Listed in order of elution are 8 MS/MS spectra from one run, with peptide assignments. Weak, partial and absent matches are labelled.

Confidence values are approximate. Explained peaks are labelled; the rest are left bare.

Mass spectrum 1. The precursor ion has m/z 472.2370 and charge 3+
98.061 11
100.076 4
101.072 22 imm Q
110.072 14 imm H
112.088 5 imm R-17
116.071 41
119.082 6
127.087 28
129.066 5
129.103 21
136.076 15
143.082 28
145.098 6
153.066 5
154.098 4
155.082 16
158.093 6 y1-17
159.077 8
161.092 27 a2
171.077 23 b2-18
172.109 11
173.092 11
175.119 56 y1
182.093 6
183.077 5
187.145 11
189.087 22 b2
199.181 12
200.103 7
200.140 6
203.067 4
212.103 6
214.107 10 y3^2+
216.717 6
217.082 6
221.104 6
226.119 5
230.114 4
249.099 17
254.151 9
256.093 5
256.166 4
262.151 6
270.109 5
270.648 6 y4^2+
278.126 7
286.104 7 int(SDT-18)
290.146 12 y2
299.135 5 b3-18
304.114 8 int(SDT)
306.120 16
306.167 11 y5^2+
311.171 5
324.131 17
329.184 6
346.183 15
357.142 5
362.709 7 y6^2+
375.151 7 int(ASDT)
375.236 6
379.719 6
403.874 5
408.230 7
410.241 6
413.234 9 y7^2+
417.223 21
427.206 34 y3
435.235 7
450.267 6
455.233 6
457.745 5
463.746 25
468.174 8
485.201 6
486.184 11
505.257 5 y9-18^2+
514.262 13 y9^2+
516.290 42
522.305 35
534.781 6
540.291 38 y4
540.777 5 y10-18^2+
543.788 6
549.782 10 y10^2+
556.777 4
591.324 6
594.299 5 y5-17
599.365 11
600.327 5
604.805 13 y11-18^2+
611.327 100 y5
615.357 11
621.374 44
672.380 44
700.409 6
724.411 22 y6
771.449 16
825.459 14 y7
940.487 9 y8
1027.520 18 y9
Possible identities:
  STQASDTIALHDR	confident
Elemental formula: C57H95N19O23 | Monoisotopic mass: 1413.6848 Da

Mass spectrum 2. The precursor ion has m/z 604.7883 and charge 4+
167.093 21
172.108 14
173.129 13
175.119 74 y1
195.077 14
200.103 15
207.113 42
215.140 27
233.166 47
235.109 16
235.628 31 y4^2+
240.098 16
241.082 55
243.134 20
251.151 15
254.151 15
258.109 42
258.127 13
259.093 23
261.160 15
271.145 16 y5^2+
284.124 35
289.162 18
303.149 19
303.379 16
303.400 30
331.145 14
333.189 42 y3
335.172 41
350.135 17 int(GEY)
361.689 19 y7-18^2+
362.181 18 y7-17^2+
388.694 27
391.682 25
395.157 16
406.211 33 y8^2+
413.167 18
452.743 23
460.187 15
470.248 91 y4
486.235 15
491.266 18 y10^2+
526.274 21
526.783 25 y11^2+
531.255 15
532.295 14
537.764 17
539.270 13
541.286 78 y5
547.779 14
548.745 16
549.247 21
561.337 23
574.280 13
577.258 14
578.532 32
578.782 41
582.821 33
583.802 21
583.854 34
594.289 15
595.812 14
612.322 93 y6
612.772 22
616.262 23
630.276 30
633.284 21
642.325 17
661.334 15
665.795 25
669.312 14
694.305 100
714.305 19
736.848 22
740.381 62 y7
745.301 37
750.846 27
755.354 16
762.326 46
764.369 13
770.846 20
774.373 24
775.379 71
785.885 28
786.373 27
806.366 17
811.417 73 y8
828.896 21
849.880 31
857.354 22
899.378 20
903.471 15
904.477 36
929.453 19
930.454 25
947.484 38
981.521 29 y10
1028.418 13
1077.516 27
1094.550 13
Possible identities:
  NYAMNVGHQGEYAGIAQAAHSAR	probable
Elemental formula: C102H154N34O33S | Monoisotopic mass: 2415.1138 Da

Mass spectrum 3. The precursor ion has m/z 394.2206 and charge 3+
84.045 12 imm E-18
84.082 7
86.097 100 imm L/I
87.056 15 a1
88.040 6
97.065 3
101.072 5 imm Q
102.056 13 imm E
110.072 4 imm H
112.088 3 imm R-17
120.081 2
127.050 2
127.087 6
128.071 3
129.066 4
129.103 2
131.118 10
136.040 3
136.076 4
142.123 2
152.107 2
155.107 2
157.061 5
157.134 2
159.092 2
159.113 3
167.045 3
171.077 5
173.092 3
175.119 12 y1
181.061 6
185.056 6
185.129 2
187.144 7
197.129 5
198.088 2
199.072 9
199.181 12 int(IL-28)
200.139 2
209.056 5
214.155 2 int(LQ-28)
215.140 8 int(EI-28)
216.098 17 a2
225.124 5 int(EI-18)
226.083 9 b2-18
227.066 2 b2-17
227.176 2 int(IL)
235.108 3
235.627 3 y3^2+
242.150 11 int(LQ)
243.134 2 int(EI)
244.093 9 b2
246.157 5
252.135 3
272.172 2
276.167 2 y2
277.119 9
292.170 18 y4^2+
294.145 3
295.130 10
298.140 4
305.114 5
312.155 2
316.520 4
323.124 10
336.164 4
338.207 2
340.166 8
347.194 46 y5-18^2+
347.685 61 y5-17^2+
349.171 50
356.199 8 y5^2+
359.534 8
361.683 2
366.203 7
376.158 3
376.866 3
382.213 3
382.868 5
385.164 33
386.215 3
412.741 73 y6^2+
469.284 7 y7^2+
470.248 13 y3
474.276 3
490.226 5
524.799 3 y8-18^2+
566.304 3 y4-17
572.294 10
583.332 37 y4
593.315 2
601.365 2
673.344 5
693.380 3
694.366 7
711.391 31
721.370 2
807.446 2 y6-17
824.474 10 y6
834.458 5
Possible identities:
  NEILQIH(cam)TR	probable
Elemental formula: C50H85N17O16 | Monoisotopic mass: 1179.6360 Da

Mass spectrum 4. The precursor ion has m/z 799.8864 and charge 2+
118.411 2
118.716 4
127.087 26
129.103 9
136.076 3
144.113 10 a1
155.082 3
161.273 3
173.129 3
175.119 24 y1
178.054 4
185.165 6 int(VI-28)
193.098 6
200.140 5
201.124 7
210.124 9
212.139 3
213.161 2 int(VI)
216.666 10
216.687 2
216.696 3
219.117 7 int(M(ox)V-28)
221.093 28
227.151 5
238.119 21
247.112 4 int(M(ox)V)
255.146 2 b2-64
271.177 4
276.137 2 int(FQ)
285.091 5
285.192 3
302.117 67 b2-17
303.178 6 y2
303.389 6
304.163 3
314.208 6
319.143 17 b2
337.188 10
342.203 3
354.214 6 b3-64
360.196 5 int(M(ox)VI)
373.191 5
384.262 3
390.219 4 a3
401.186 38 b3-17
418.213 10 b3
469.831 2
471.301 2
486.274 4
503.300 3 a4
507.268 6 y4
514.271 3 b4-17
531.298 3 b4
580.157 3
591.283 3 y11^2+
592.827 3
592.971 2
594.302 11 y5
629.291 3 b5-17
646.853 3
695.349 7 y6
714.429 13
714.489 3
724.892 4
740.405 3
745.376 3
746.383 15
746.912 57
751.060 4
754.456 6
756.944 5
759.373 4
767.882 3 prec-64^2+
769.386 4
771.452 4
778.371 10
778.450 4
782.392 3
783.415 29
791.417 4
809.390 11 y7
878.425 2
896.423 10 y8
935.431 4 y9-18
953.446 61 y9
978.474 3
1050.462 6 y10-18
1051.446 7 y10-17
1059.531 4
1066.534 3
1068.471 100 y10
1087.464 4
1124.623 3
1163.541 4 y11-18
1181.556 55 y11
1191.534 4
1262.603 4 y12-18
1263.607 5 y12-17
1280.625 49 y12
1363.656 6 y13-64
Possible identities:
  K(carb)M(ox)VIDGSNTSGFQR	probable
Elemental formula: C65H107N21O24S | Monoisotopic mass: 1597.7519 Da | Taxon: Methanococcus maripaludis

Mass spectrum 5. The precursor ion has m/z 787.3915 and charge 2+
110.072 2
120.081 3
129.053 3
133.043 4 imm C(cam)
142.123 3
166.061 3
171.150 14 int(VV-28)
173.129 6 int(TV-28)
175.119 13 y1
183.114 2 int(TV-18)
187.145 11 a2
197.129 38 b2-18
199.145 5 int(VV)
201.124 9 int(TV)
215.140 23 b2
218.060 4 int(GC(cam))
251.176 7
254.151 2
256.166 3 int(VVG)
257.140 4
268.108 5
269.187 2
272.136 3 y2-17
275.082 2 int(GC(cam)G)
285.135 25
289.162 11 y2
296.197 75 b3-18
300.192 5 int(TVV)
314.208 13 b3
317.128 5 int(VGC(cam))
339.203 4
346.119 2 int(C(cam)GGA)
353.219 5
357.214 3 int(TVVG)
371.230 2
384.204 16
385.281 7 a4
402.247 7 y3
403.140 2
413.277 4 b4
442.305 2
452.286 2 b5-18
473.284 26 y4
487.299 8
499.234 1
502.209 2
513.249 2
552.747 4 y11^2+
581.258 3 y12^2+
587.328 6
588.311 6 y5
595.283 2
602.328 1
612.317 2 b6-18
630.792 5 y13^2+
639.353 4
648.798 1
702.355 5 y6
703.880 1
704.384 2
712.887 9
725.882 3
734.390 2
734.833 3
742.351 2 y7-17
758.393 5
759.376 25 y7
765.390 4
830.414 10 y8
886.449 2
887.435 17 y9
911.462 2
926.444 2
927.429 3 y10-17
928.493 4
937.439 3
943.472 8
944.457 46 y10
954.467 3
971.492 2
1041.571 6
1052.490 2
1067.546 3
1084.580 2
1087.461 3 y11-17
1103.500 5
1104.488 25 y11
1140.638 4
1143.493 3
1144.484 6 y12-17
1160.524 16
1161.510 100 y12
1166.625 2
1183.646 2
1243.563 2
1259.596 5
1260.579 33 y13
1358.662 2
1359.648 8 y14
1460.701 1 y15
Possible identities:
  ITVVGC(cam)GGAGNN(deam)AINR	likely
  ITVVGC(cam)GGAGN(deam)NAINR	unlikely
Localization is not certain.

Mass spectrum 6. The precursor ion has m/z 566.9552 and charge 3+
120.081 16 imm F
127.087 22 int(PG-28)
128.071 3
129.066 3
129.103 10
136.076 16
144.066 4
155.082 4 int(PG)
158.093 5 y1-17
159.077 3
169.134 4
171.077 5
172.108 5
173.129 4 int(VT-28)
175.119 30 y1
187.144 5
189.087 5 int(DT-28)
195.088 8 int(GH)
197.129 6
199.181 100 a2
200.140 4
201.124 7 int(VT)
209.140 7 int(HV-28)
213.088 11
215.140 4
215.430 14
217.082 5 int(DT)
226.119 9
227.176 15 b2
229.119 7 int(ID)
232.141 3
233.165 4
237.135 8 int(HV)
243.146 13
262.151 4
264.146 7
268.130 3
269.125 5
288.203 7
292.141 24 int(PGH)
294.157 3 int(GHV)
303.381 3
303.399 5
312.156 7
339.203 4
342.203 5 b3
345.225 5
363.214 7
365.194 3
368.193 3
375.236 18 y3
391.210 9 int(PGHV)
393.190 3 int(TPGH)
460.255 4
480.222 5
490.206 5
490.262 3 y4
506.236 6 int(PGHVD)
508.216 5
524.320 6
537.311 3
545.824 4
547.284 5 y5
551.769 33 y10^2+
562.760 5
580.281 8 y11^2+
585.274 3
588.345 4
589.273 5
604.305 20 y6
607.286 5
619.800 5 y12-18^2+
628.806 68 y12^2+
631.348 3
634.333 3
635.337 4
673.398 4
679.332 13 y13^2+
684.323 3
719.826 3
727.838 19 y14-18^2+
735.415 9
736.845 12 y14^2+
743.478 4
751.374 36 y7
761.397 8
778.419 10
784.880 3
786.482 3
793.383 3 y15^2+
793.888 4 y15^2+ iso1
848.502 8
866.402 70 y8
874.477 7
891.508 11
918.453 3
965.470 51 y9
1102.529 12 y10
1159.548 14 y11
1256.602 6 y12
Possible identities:
  LIDTPGHVDFGGDVTR	confident
Elemental formula: C74H115N21O25 | Monoisotopic mass: 1697.8373 Da | Taxon: Methanococcus maripaludis

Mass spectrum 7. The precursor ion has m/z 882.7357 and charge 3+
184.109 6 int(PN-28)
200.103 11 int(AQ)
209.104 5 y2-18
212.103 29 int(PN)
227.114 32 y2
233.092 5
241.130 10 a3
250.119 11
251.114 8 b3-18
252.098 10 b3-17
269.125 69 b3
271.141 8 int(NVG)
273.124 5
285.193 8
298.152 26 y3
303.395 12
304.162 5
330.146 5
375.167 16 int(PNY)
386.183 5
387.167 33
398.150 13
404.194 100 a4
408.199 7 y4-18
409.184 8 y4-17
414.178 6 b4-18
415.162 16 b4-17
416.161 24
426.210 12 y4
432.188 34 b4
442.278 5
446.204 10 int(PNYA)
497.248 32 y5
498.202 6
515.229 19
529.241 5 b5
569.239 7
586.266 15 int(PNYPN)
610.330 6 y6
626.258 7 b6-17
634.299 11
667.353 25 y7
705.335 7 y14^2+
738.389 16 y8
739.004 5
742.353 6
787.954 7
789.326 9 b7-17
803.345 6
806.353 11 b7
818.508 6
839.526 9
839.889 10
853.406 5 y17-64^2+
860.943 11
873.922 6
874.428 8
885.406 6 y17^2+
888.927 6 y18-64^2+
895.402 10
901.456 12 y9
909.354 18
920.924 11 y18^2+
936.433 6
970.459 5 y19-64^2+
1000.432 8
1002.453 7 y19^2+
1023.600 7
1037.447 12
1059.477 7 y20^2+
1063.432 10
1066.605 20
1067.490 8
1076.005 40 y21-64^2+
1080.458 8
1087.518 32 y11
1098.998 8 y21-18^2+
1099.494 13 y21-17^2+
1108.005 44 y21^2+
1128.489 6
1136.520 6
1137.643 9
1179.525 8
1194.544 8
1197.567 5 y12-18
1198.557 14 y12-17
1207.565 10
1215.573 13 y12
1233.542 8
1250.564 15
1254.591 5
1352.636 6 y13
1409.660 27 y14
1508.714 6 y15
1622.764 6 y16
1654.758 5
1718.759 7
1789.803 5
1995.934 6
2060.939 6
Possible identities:
  GPNYPNYAM(ox)NVGHQGEYAGIAQAAH	confident
Elemental formula: C115H164N34O37S | Monoisotopic mass: 2645.1717 Da

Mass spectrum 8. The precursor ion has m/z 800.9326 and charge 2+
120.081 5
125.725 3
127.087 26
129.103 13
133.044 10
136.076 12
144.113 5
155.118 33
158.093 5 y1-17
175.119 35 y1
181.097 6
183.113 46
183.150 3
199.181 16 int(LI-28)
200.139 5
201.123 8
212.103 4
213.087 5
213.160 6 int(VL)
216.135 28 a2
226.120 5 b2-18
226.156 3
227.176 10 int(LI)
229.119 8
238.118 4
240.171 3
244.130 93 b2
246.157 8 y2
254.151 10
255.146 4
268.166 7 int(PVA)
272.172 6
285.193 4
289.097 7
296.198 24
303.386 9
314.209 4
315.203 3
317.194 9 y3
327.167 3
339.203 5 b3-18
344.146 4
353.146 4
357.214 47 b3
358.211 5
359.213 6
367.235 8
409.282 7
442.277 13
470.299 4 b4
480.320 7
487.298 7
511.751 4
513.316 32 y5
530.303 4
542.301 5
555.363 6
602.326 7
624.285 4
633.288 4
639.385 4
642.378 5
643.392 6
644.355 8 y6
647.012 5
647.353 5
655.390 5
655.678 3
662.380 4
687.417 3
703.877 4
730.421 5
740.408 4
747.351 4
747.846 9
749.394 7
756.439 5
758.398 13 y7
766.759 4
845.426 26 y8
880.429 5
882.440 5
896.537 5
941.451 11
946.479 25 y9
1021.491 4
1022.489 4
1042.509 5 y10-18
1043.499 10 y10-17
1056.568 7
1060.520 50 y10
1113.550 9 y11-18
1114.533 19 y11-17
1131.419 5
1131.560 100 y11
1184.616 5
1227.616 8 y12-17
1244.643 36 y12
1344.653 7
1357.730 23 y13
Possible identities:
  (carb)-TVLIANTSNMPVAAR	likely

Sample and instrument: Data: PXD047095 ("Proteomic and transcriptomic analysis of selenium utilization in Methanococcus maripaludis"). The specimen is from Methanococcus maripaludis. Sample details: strain: JJ (DSM 2067); genome: CP026606; material: cells; medium: McSe medium. Protein cleavage by trypsin. Mass spectrometer Q Exactive, fragmentation HCD.